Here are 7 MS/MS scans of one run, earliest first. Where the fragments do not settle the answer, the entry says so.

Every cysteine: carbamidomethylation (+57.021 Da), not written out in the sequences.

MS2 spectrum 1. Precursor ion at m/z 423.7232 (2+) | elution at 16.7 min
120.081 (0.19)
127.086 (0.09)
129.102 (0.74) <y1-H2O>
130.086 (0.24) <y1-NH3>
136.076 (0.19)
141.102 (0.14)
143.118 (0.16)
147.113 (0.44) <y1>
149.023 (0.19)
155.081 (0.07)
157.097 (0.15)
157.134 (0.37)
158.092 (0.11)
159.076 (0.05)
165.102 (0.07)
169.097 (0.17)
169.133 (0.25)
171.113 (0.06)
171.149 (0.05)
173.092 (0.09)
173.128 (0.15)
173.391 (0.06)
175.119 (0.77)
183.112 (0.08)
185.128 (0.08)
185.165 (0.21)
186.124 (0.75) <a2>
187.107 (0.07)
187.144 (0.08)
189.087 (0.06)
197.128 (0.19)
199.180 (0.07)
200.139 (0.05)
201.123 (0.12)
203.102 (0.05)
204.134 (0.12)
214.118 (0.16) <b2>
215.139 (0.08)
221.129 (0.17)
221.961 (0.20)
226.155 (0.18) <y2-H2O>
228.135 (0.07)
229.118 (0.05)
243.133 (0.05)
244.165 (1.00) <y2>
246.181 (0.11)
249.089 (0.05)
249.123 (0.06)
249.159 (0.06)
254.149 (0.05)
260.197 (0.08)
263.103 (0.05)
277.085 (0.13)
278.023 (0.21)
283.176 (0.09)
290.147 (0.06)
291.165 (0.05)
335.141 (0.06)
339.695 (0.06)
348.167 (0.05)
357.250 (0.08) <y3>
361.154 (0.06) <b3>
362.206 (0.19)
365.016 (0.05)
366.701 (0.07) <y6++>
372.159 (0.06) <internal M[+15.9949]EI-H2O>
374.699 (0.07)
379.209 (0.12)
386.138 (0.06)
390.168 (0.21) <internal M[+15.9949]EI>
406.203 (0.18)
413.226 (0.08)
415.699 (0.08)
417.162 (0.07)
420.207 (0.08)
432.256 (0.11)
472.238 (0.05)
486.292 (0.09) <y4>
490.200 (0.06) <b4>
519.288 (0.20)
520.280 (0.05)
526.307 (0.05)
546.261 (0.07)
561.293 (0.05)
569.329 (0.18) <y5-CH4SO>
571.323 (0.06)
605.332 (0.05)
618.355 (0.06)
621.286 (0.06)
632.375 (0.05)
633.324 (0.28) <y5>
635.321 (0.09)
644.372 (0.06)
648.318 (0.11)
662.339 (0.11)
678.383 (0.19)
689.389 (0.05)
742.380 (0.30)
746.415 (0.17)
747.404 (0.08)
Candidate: NVM[+15.9949]EIPK
Certainty: 0.99
Mass error: +0.2 ppm; Cleavages seen: 6 of 6

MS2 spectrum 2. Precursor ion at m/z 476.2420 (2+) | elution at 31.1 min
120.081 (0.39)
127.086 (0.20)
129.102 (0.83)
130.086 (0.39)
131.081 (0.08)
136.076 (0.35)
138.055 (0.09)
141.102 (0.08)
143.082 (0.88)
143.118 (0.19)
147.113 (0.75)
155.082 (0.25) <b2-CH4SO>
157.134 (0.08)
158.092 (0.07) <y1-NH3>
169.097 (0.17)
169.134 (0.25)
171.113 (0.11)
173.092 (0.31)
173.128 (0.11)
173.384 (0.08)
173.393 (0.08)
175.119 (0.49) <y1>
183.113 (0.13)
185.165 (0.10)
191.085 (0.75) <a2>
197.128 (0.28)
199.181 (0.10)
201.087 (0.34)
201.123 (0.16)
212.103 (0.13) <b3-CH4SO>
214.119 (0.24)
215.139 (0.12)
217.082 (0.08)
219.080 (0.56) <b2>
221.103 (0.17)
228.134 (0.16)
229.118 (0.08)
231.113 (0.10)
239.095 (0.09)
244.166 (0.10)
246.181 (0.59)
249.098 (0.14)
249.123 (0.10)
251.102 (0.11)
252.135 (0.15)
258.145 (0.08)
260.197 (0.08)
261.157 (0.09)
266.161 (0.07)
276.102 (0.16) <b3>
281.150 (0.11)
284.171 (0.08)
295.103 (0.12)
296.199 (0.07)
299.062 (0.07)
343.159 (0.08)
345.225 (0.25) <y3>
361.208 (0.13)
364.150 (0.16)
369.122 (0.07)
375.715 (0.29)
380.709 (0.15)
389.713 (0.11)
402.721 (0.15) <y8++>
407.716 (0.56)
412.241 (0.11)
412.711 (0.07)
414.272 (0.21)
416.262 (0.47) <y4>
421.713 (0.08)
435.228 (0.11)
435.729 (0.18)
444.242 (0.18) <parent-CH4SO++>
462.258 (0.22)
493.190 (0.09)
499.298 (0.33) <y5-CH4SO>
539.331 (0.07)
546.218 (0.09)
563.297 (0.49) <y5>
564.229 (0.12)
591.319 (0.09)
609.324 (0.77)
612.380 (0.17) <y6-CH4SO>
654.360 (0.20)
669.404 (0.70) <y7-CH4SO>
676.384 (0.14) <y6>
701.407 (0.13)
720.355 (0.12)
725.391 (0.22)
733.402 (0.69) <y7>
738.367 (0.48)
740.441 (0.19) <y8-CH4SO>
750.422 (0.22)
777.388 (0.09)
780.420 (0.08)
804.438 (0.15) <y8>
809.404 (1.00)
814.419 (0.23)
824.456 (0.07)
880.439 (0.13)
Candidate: M[+15.9949]AGIM[+15.9949]AGLR
Certainty: 0.99
Mass error: +1.8 ppm; Cleavages seen: 7 of 8

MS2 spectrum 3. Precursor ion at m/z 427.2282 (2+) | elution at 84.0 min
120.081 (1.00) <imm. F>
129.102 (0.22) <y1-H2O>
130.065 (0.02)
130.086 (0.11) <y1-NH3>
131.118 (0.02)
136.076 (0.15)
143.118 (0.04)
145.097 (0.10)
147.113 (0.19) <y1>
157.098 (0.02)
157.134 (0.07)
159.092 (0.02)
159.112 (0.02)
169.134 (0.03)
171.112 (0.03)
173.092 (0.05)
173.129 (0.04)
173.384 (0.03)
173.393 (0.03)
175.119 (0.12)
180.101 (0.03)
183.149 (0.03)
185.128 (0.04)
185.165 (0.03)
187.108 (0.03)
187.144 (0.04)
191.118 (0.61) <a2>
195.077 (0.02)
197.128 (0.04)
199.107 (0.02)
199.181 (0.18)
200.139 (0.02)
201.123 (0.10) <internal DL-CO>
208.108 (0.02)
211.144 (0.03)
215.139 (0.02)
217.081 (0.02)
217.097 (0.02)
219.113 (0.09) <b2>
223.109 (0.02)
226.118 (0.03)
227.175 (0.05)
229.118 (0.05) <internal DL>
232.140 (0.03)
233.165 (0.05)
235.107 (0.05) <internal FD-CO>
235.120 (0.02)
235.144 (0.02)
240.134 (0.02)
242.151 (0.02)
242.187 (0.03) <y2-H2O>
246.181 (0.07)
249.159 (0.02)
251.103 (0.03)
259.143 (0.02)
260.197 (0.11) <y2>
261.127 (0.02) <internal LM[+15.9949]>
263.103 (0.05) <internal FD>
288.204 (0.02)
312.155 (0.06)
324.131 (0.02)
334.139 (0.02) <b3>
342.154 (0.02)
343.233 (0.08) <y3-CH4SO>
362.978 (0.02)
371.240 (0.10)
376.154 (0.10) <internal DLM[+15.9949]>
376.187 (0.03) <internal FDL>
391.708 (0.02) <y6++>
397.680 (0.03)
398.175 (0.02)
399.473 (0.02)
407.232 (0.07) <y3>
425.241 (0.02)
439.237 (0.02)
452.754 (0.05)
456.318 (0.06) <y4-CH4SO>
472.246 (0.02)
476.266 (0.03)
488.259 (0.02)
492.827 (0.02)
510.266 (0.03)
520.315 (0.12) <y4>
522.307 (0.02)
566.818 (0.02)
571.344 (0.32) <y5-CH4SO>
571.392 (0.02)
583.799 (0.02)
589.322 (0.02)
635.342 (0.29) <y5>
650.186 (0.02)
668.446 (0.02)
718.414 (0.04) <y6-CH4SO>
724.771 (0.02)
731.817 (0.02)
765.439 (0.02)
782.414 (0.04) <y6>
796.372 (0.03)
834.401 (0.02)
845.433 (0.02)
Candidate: AFDLM[+15.9949]LK
Certainty: 0.75
Competing matches: AFDIM[+15.9949]LK (0.25)
Leucine and isoleucine cannot be told apart here.

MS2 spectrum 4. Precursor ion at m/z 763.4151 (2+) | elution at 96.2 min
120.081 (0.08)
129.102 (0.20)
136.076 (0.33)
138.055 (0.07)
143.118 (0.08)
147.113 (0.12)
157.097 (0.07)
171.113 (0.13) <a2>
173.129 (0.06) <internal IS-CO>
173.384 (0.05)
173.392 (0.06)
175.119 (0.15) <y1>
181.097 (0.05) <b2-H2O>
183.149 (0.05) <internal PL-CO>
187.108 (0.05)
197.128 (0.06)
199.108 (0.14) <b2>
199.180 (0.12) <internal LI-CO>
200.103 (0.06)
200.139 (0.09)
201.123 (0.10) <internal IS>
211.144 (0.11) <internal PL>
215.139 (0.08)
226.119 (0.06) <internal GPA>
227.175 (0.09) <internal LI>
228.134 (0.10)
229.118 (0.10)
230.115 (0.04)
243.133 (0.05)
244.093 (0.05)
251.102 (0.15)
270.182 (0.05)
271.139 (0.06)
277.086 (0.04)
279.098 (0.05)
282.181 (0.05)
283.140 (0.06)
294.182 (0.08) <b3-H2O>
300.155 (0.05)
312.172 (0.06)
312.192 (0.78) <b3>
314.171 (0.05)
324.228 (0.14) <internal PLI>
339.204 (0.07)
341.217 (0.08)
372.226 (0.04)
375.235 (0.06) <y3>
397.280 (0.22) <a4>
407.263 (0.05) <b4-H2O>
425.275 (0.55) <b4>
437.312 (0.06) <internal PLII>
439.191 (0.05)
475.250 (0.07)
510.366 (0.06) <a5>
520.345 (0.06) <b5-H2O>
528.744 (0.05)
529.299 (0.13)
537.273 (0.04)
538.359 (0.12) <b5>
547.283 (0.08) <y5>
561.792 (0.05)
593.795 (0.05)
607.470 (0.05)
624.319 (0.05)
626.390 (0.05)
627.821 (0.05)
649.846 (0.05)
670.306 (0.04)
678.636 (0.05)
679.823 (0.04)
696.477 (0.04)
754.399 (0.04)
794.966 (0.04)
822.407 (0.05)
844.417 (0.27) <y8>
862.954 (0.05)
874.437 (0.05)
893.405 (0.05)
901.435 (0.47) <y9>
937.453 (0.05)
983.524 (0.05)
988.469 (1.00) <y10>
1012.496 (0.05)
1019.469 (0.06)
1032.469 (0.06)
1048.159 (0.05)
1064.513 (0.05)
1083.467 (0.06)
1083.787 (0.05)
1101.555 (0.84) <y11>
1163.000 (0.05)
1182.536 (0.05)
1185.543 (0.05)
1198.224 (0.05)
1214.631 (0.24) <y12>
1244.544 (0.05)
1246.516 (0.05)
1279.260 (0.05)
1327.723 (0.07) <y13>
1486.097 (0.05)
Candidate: TPLIISGPAEGDVTR
Certainty: 0.99
Mass error: +0.6 ppm; Cleavages seen: 9 of 14

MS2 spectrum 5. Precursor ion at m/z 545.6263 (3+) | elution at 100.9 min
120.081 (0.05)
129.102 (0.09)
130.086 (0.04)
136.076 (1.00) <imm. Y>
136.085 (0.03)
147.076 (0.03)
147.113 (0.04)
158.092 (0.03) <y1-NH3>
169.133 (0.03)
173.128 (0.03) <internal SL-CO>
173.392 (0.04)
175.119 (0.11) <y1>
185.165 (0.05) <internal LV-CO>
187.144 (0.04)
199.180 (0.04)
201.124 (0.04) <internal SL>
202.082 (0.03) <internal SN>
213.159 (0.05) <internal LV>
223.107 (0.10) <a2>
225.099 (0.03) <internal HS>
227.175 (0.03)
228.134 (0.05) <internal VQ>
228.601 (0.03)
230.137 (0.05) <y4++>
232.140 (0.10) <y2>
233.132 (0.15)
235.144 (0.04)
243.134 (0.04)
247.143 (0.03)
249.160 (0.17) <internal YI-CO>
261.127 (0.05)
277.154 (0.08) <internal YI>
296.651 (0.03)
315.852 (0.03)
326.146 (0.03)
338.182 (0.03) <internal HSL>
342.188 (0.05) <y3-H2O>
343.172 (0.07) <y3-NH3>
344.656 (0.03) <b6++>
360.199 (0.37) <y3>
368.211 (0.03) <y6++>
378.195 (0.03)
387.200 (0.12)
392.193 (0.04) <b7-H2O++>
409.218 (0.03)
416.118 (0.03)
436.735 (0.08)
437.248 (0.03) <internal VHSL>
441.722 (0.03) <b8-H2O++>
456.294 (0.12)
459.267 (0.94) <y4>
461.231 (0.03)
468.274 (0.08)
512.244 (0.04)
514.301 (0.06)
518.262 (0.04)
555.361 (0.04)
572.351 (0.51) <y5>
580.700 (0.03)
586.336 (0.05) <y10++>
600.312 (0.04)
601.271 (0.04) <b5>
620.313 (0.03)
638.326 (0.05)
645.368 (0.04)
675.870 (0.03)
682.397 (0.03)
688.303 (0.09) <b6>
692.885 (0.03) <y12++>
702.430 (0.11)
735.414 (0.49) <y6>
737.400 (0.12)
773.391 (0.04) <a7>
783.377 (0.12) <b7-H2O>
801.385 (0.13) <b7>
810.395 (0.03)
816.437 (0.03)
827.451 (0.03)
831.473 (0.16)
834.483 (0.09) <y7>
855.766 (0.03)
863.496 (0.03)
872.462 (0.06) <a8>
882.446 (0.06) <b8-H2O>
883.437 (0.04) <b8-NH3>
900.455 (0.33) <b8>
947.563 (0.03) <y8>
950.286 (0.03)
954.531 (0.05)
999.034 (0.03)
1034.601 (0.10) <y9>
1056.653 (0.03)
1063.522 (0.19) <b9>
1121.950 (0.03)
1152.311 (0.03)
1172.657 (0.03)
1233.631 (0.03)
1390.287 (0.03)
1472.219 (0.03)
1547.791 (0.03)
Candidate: YSNVHSLVYIVQGR
Certainty: 0.99
Mass error: -0.3 ppm; Cleavages seen: 11 of 13

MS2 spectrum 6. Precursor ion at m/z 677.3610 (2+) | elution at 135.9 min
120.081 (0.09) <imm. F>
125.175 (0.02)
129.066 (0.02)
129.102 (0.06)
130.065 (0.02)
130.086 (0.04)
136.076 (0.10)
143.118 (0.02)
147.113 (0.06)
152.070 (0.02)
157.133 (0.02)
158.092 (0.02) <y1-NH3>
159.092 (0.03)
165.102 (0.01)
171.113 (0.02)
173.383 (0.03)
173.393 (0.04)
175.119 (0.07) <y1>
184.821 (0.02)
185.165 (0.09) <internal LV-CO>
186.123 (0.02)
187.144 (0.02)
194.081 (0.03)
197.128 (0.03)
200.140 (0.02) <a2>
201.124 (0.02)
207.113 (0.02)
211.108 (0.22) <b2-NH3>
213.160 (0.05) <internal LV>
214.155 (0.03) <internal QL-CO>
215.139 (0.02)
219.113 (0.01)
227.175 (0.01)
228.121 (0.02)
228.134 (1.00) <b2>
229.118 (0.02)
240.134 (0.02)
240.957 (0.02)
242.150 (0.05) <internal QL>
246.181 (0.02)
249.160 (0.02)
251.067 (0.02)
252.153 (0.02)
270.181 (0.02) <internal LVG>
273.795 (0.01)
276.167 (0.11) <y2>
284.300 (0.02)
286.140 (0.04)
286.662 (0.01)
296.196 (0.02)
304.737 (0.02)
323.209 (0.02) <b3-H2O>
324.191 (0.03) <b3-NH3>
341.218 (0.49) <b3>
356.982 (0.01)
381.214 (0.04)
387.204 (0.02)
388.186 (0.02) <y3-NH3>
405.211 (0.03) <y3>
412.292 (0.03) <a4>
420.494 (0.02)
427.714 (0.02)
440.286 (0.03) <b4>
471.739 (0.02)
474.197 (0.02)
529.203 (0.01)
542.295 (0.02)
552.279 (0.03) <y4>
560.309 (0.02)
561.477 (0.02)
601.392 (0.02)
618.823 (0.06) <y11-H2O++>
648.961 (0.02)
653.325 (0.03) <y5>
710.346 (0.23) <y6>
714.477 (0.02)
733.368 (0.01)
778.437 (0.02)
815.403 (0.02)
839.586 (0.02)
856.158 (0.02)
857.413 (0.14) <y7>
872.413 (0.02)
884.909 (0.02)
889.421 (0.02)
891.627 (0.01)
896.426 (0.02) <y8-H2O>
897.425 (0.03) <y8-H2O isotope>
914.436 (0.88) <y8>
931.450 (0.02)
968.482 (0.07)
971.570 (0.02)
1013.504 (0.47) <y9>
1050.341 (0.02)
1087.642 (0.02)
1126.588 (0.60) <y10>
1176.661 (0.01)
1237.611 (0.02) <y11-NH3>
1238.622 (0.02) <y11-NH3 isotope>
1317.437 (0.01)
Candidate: VQLVGFGTFETR
Certainty: 0.99
Mass error: -1.0 ppm; Cleavages seen: 10 of 11

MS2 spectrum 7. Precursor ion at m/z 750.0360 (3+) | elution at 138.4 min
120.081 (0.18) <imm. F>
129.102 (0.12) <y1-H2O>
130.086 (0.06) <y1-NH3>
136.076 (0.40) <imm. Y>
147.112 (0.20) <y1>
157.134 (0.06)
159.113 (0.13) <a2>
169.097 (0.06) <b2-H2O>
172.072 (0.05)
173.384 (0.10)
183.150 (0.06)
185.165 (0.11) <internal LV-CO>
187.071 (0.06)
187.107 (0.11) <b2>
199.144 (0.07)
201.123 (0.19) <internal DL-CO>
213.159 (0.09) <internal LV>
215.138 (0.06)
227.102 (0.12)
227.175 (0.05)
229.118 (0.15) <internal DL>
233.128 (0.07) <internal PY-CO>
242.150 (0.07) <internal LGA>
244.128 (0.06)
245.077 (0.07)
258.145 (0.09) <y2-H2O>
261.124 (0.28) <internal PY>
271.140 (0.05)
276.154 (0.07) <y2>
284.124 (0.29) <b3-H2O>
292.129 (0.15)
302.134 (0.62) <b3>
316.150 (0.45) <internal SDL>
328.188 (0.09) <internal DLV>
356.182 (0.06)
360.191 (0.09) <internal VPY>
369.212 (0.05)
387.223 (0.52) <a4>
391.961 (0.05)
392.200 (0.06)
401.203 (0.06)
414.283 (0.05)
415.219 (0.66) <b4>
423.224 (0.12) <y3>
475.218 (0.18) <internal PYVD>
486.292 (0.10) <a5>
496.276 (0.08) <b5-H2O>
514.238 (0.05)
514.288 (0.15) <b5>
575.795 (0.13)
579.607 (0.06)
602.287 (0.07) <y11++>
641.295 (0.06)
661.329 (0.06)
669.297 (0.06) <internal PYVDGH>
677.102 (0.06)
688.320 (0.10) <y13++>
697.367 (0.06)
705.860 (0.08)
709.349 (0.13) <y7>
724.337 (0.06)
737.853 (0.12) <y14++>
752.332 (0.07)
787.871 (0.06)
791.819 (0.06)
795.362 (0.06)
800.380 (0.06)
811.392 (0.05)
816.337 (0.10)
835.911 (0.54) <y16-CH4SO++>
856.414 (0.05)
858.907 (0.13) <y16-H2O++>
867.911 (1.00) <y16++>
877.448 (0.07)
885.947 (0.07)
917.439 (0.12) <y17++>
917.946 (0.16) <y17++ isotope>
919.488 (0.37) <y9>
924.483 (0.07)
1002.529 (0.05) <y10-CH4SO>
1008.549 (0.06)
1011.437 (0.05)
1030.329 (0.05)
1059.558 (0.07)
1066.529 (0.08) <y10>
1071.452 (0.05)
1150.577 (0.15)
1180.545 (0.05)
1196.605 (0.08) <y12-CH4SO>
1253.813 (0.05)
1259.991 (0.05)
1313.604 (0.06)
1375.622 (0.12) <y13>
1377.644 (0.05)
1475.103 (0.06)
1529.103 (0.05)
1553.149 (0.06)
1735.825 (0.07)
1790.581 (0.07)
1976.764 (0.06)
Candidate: VSDLVPYVDGHM[+15.9949]PLGASAFEK
Certainty: 0.99
Mass error: -0.9 ppm; Cleavages seen: 13 of 20

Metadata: Label-free metaproteomics of stool microbes from healthy volunteers and ulcerative colitis patients, run in parallel with 16S rRNA sequencing, to find proteins differing between the groups. A subset of samples was also enriched with a biotinylated fluorophosphonate probe to profile active serine hydrolases. The sample: organism: human gut microbiota; material: fecal microbes (stool). Digestion was done with trypsin. MS2 spectra: HCD, acquired on Orbitrap Fusion.